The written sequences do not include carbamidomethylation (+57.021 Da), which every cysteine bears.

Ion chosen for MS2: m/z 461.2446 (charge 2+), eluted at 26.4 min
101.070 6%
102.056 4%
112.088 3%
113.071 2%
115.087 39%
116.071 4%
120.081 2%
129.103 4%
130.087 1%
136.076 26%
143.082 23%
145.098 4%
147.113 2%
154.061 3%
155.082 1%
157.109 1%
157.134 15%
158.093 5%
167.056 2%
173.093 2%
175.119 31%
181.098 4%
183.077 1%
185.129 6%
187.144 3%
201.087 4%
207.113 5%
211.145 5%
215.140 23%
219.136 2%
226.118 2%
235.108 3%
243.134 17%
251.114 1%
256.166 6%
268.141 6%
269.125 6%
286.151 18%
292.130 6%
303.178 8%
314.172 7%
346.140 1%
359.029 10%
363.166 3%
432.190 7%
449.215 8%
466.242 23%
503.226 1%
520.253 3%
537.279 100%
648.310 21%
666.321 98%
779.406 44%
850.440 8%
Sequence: AALEAYQR (very strong)
Mods: none
Bonds covered: 7 of 7
Order taken from the database: none
Fragment assignments: y4 537.279; y5 666.321; y6 779.406; a2 115.087; y1 175.119; imm. Y 136.076; b2 143.082; y3 466.242; int. LE-CO 215.140; y5-H2O 648.310; y2-NH3 286.151; int. LE 243.134; int. AL-CO 157.134; y2 303.178; y7 850.440; y3-NH3 449.215; int. ALE 314.172; int. YQ 292.130; imm. Q 101.070; b3 256.166; int. AL 185.129; int. AY-CO 207.113; y1-NH3 158.093; int. EA 201.087; imm. E 102.056; y4-NH3 520.253; int. AY 235.108; imm. R-NH3 112.088; int. AYQ 363.166; int. EA-CO 173.093; int. EA-H2O 183.077; y1-H2O 157.109

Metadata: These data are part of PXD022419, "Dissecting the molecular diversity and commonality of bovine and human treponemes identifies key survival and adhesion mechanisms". Sample conditions: material: cell pellet. Digestion was done with trypsin. Instrument for these spectra: Q Exactive.